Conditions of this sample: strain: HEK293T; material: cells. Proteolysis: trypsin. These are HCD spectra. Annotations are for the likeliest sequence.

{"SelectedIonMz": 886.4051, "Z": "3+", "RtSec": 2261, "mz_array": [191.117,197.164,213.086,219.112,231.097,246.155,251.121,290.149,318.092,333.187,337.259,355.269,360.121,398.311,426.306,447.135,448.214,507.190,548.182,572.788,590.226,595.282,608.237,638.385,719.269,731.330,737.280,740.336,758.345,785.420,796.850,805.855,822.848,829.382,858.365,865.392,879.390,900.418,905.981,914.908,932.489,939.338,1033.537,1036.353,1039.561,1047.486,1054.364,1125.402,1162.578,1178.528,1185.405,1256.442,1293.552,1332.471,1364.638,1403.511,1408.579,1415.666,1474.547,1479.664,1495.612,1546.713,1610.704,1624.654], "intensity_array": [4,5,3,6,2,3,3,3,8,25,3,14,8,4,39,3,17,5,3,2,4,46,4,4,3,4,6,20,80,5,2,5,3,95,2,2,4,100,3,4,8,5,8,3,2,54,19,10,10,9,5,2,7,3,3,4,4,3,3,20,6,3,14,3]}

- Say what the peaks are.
  y2 246.155, y3 333.187, y4 448.214, y5 595.282, y6 758.345, y7 829.382, y8 900.418, y9 1047.486, y10 1178.528, y11 1293.552, y12 1408.579, y13 1495.612, y14 1624.654, b3 355.269, b4 426.306, b6 638.385, b7 785.420, b8 932.489, b9 1033.537, b10 1162.578, b12 1364.638, b13 1479.664, b13²⁺ 740.336, b14 1610.704, b14²⁺ 805.855, b15²⁺ 879.390, b16²⁺ 914.908, b3-H2O 337.259, b10-H2O²⁺ 572.788, b13-CH4SO 1415.666, b13-H2O²⁺ 731.330, b14-CH4SO 1546.713, b14-H2O²⁺ 796.850, a4 398.311, internal FA-CO 191.117, internal PD 213.086, internal FA 219.112, internal TE 231.097, internal FAA 290.149, internal SDD 318.092, internal PDM(ox) 360.121, internal ESDD 447.135, internal PDM(ox)F 507.190, internal PDM(ox)FT 608.237, internal PDM(ox)FTE 737.280

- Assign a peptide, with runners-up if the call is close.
  KLLAPDM(ox)FTESDDMFAAYFDSAR
Estimated probability: 0.99

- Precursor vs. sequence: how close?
  The error is +4.1 ppm relative to the theoretical m/z of 886.4015.

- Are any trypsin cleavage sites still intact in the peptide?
  It contains 1, located after K1.

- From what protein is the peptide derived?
  Serine/threonine-protein kinase PRP4 homolog (PRP4K, Q13523), residues 626 to 648.

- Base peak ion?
  The ion at m/z 900.418 is y8, corresponding to the last 8 residues (AAYFDSAR), charge 1+.